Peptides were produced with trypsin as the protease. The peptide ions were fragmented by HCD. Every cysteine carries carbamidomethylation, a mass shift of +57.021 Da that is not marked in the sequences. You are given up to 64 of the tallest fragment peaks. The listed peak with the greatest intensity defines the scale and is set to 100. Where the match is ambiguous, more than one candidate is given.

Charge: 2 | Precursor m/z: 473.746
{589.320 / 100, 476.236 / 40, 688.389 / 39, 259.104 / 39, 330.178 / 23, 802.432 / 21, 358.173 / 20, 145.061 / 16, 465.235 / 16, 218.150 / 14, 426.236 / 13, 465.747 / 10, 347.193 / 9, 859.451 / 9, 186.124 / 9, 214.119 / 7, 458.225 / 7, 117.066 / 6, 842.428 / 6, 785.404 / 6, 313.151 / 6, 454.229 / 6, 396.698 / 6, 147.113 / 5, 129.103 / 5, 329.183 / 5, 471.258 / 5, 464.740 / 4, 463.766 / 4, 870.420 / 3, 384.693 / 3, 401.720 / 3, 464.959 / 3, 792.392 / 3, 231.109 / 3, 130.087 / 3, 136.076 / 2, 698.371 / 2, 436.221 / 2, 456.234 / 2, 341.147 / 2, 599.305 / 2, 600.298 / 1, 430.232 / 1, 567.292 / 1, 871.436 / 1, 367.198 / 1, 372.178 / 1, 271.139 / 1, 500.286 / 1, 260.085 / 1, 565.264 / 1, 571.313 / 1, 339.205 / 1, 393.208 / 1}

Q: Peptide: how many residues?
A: It contains 9 residues.

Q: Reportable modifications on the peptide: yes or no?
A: Negative.

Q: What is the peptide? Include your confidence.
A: SGNVLEEAK
Confidence: confident, 99%
Also possible: none

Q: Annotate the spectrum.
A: a2 (117.066); y1-18 (129.103); y1-17 (130.087); b2 (145.061); y1 (147.113); int NV-28 (186.124); int NV (214.119); y2 (218.150); a3 (231.109); b3 (259.104); int GNV (271.139); y3-18 (329.183); a4 (330.178); b4-17 (341.147); y3 (347.193); b4 (358.173); int LEE (372.178); y7-17(2+) (393.208); y7(2+) (401.720); y8(2+) (430.232); b5-17 (454.229); y4-18 (458.225); prec-18(2+) (464.740); prec-17(2+) (465.235); b5 (471.258); y4 (476.236); y5-18 (571.313); y5 (589.320); b6 (600.298); y6 (688.389); y7-17 (785.404); y7 (802.432); y8-17 (842.428); y8 (859.451)

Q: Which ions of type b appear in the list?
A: b2, b3, b4, b5 and b6.